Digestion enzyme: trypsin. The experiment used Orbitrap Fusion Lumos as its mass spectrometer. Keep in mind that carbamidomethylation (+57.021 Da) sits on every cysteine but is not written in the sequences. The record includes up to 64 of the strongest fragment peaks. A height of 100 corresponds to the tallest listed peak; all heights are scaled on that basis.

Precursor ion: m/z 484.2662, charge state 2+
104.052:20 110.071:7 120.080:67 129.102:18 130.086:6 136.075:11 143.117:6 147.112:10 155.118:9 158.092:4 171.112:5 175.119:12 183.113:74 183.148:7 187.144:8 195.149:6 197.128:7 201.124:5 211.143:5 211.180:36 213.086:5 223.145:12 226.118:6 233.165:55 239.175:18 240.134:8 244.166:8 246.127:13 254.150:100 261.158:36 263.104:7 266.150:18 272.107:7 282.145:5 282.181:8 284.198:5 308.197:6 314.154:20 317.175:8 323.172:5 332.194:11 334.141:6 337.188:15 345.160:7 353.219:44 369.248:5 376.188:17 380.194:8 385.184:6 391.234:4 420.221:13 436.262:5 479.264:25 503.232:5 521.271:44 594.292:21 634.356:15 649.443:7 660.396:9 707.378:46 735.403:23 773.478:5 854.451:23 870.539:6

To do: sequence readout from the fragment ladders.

Precursor m/z 484.2662 at 2+ works out to 966.518 Da neutral mass.

y series, reading in from the C-terminus, initial value water plus a proton (19.018):
y1 147.112: +128.094 = K
y3 332.194: +185.082 = maybe A + N, or G + Q; order not shown
y4 479.264: +147.070 = F
y5 594.292: +115.028 = D
y7 854.451: +260.159 = maybe F + L/I; order not shown
From the final y ion to the whole peptide (MH+): 113.07 = L/I

b ions read from the N-terminal end; the starting point is a proton (1.007):
b2 261.158: +260.151 = maybe F + L/I; order not shown
b? 707.378: +446.220 = an open gap
Step from the final b ion to the whole peptide (MH+ - H2O): 242.14 = maybe E + L/I, or K + N; order not shown

The complement of y 854.451 lies 147.08 from b 261.158: F
The complement of y 594.292 lies 113.08 from b 261.158: L/I
The complement of y 332.194 lies 71.04 from b 707.378: A
The complement of y 147.112 lies 114.04 from b 707.378: N

The matching sequence is LFLDFANK, which has a calculated mass of 966.517 Da. The ladders do not distinguish L from I.

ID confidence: secure
Peak annotations: {"Imm-F": 120.080, "y1-H2O": 129.102, "y1-NH3": 130.086, "y1": 147.112, "a2": 233.165, "y4(2+)": 240.134, "b2": 261.158, "y3": 332.194, "int. DFA": 334.141, "int. FLD": 376.188, "y4": 479.264, "y5": 594.292, "b6": 707.378, "y7": 854.451}